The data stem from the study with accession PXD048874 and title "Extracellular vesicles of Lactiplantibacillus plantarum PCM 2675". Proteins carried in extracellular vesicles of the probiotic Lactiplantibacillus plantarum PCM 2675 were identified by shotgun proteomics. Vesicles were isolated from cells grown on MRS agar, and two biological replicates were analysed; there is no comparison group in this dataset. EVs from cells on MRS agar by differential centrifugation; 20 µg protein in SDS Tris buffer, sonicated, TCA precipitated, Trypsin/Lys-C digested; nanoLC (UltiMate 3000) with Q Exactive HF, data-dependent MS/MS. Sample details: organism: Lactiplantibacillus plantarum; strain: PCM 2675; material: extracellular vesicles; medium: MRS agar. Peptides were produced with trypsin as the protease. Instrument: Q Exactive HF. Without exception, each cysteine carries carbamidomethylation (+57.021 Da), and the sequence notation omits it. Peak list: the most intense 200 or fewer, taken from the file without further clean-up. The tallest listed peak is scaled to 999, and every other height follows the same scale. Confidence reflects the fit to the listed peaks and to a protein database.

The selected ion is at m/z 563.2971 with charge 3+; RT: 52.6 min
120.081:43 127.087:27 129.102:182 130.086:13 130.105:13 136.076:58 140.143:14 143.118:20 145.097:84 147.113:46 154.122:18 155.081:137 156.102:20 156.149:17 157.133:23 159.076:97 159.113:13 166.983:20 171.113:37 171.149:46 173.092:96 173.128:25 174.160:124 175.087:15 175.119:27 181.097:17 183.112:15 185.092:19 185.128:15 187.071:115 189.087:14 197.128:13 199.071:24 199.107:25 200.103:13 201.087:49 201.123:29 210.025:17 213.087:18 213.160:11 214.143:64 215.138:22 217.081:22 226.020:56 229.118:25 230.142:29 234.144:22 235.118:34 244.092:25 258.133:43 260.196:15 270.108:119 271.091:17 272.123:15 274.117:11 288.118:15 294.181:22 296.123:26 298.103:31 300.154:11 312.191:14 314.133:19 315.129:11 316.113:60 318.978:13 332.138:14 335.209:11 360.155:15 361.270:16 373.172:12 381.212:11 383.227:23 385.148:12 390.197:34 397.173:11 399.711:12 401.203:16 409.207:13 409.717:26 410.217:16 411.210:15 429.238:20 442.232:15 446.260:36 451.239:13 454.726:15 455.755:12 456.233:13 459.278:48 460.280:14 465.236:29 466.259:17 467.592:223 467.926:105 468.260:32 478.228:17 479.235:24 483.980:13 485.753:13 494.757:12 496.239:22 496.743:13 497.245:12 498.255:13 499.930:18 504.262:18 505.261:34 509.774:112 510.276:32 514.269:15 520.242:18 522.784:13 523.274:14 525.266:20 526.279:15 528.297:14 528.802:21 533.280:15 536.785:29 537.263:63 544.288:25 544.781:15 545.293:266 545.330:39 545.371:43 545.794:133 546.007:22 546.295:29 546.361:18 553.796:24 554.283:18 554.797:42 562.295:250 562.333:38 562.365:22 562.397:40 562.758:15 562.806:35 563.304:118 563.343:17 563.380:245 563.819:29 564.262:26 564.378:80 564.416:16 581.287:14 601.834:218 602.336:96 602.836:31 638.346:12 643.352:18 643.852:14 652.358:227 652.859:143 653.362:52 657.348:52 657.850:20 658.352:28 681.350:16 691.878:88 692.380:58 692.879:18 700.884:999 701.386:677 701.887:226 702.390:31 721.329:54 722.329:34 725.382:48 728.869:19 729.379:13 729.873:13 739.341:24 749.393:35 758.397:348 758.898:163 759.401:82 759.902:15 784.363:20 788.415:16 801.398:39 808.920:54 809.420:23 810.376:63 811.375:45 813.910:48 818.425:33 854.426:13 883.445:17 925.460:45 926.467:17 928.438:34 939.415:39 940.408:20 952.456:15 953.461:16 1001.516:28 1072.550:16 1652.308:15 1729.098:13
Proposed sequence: ATDPTLASLPFDRQR
Assignment confidence: firm
Alternatives: -
Mods: none; Error: +0.3 ppm; Intensity explained: 60%; Bonds covered: 11 of 14; Neutral mass: 1686.869 Da
Marked peaks:
175.119 → y1
459.278 → y3
230.142 → y3(2+)
818.425 → y6
409.717 → y6(2+)
466.259 → y7(2+)
509.774 → y8(2+)
545.293 → y9(2+)
601.834 → y10(2+)
652.358 → y11(2+)
700.884 → y12(2+)
467.592 → y12(3+)
758.397 → y13(2+)
808.920 → y14(2+)
173.092 → b2
288.118 → b3
801.398 → y6-17
401.203 → y6-17(2+)
1001.516 → y8-17
1072.550 → y9-17
536.785 → y9-17(2+)
643.352 → y11-18(2+)
691.878 → y12-18(2+)
749.393 → y13-18(2+)
155.081 → b2-18
270.108 → b3-18
581.287 → b6-18
145.097 → a2
157.133 → internal LA-28
159.076 → internal AS
171.113 → internal PT-28
173.128 → internal SL-28
181.097 → internal PT-18
183.112 → internal SL-18
185.092 → internal DP-28
185.128 → internal LA
189.087 → internal TD-28
197.128 → internal TL-18
199.071 → internal TD-18
199.107 → internal PT
201.123 → internal SL
213.087 → internal DP
215.138 → internal TL
217.081 → internal TD
294.181 → internal PTL-18
296.123 → internal TDP-18
312.191 → internal PTL
314.133 → internal TDP
360.155 → internal PFD
383.227 → internal PTLA
120.081 → imm F
410.217 → y6(2+) iso1
460.280 → y3 iso1
467.926 → y12(3+) iso1
468.260 → y12(3+) iso2
510.276 → y8(2+) iso1
545.794 → y9(2+) iso1
546.295 → y9(2+) iso2
602.336 → y10(2+) iso1
602.836 → y10(2+) iso2
643.852 → y11-18(2+) iso1
652.859 → y11(2+) iso1
653.362 → y11(2+) iso2
692.380 → y12-18(2+) iso1
692.879 → y12-18(2+) iso2
701.386 → y12(2+) iso1
701.887 → y12(2+) iso2
702.390 → y12(2+) iso3
758.898 → y13(2+) iso1
759.401 → y13(2+) iso2
759.902 → y13(2+) iso3
809.420 → y14(2+) iso1